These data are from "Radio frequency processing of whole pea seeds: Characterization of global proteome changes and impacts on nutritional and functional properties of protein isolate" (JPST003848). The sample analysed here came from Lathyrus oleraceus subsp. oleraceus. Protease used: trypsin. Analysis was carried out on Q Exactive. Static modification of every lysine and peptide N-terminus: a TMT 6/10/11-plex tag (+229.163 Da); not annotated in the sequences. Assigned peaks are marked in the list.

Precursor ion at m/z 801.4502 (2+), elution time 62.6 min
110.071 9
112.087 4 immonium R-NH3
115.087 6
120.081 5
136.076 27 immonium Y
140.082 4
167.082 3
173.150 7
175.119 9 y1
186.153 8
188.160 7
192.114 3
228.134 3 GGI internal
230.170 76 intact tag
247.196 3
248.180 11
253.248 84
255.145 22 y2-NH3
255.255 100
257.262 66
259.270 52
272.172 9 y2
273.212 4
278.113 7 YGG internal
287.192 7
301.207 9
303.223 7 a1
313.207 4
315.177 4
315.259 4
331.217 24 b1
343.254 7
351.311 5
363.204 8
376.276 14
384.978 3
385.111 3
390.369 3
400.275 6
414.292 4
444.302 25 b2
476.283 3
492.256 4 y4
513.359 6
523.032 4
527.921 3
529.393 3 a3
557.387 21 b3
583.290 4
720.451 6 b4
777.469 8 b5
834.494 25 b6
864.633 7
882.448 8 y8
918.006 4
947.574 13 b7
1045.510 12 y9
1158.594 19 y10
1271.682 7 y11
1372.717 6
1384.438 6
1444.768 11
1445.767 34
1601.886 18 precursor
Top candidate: TLLYGGIYGYPR (high, 99%)
Modifications: only the fixed ones
Formula: C74[13C]4H117N16[15N]O19
Monoisotopic mass: 1600.8816 Da
Mass error: +2.6 ppm
Intensity explained: 40%
Cleavages seen: 10 of 11
Order not shown by the fragments: G9-Y10